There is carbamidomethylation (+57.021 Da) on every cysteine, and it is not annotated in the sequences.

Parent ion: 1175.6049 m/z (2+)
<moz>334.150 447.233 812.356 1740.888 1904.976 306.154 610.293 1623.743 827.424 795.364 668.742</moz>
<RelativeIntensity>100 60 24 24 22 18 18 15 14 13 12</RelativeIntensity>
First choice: VN[-17.0265]HLYSDLSDALVIFQLYEK
Probability correct: 0.40
Other possibilities: none close
Annotation:
ion	m/z
a3+	306.154
b3+	334.150
b4+	447.233
b5+	610.293
b7+	812.356
y6+	827.424
y15+	1740.888

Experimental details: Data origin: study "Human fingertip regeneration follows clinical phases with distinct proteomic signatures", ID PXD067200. The sample derives from Homo sapiens. Wound fluid proteins separated by gel; gel regions excised, reduced, alkylated, in-gel trypsin digested; retention time peptide standards spiked; nano-LC with trap column, 90 min gradient; Q Exactive HF data-dependent acquisition, label-free. Sample conditions: material: wound fluid; clinical group: fingertip amputation wound; treatment: silicone finger cap. The proteins were cleaved with trypsin. The mass spectrometer used for acquisition was Q Exactive HF.